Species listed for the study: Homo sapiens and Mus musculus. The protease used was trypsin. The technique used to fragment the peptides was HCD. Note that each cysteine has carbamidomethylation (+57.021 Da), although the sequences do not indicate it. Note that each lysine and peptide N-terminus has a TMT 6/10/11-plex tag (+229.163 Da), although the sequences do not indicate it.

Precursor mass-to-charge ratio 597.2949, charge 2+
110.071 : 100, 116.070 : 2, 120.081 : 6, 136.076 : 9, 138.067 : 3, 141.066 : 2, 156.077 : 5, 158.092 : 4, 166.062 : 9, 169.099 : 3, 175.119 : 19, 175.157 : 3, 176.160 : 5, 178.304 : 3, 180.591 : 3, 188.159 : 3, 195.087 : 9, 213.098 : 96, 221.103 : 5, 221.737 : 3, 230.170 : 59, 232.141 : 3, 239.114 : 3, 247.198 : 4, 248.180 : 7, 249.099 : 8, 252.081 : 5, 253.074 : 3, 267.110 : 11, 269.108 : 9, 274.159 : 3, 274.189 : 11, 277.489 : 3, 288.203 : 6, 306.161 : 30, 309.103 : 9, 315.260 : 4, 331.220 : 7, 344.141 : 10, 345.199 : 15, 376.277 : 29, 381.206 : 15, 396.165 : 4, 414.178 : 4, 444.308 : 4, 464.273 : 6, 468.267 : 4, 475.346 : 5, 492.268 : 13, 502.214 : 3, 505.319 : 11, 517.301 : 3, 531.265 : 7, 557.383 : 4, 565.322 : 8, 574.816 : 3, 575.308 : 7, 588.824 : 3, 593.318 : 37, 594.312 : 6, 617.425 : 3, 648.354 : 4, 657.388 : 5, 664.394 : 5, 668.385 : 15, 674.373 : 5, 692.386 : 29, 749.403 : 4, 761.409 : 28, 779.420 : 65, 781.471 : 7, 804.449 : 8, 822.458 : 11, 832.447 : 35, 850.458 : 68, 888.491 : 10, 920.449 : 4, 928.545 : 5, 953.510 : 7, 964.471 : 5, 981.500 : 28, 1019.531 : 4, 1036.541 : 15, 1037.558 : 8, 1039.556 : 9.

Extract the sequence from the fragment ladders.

The precursor ion (m/z 597.2949, charge 2+) has a neutral mass of 1192.575 Da.

The y series goes from the C-terminus, and its starting value is water plus a proton (19.018):
y2 213.098: +194.080 = a gap that may be G + H (this step gives no order)
y3 344.141: +131.043 = M
y5 502.214: +158.073 = a gap that may be A + S, or G + T (this step gives no order)
MH+ minus the last y ion: 691.37 = a stretch of undetermined residues

In the b series, reading runs from the N-terminus and begins at a proton (1.007):
b1 345.199: +344.192 = D with the terminal +229.16
b2 492.268: +147.069 = F
b3 593.318: +101.050 = T
b4 692.386: +99.068 = V
b5 779.420: +87.034 = S
b6 850.458: +71.038 = A
b7 981.500: +131.042 = M
Whole peptide (MH+, less water) minus the last b ion: 194.07 = a gap that may be G + H (this step gives no order)

So far the sequence reads DFTVSAM<194.080>, with masses in place of the unread parts.

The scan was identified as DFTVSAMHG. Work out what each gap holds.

194.080: HG, 194.080 by calculation
Peptide mass: 1192.575 Da (calculated).

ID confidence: very high, 99%
Fragment matches: 110.071 -> imm(H), 120.081 -> imm(F), 195.087 -> y2-18, 213.098 -> y2, 230.170 -> whole tag, 269.108 -> int(MH), 344.141 -> y3, 345.199 -> b1, 464.273 -> a2, 492.268 -> b2, 502.214 -> y5, 565.322 -> a3, 575.308 -> b3-18, 593.318 -> b3, 664.394 -> a4, 674.373 -> b4-18, 692.386 -> b4, 761.409 -> b5-18, 779.420 -> b5, 822.458 -> a6, 832.447 -> b6-18, 850.458 -> b6, 981.500 -> b7